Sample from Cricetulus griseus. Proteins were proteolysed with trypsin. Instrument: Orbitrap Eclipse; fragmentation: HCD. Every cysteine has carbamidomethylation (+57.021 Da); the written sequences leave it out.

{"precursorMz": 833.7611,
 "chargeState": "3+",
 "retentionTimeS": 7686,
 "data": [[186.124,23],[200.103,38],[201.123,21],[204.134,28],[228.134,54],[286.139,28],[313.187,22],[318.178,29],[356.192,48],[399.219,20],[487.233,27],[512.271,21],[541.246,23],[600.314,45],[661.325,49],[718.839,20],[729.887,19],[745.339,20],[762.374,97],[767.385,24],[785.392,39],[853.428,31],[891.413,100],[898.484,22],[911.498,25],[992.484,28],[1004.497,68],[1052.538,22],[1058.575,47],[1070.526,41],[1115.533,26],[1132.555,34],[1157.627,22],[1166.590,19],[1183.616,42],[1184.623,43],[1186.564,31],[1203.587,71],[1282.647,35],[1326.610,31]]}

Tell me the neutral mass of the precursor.
Computed: 2498.261 Da. Method: (m/z − 1.00728) × 3.

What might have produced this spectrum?
VQQMIGQIDGLIAQLETSQQNGK
Conf.: 99%

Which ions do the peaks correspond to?
y2-H2O+ 186.124, internal AQ 200.103, y2+ 204.134, b2+ 228.134, internal IDG 286.139, internal IAQ 313.187, y3+ 318.178, b3+ 356.192, b4+ 487.233, b5+ 600.314, y6+ 661.325, y7-NH3+ 745.339, y7+ 762.374, b7-H2O+ 767.385, b7+ 785.392, y8+ 891.413, b8+ 898.484, y9+ 1004.497, b10+ 1070.526, y10-NH3+ 1115.533, y10+ 1132.555, b11-NH3+ 1166.590, b11+ 1183.616, b11+ 13C 1184.623, y11-NH3+ 1186.564, y11+ 1203.587

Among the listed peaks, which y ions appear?
y2, y3, y6, y7, y8, y9, y10 and y11.

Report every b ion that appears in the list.
b2, b3, b4, b5, b7, b8, b10 and b11.

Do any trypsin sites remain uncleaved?
Count: 0.